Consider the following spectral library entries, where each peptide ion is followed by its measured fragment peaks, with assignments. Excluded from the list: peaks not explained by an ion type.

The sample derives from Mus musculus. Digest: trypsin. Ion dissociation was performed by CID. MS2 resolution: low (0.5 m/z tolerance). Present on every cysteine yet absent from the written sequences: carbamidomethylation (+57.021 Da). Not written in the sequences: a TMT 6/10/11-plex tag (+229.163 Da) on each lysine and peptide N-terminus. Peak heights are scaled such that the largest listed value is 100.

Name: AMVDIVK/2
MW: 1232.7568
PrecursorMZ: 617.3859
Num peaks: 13
301.1 17 b1
376.2 49 y1
432.2 22 b2
475.1 35 y2
531.2 32 b3
588.3 90 y3
608.3 37 precursor-H2O++
646.1 100 b4
703.2 31 y4
759.2 19 b5
858.1 29 b6
859.1 6 b6 13C
933.3 33 y6
Reliability: confident

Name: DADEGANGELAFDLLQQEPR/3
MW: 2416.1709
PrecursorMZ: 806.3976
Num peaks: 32
272.2 20 y2
401.2 16 y3
402.1 4 y3 13C
512.1 6 y4-NH3
529.2 20 y4
530.1 7 y4 13C
601.4 18 b10++
636.6 18 b11++
640.2 11 y5-NH3
641.1 5 y5-NH3 13C
657.2 23 y5
658.3 8 y5 13C
660.1 5 b4
710.4 7 b12++
767.8 12 b13++
788.2 7 b6
789.3 4 b6 13C
824.5 40 b14++
881.2 71 b15++
945.1 6 b16++
998.4 5 y8
999.4 4 y8 13C
1008.9 12 b17++
1065.0 10 b18-H2O++ or b18-NH3++
1073.9 100 b18++
1088.3 4 b9
1145.4 6 y9
1146.5 4 y9 13C
1201.3 4 b10
1272.4 4 b11
1760.8 5 b15
1761.6 3 b15 13C
Reliability: confident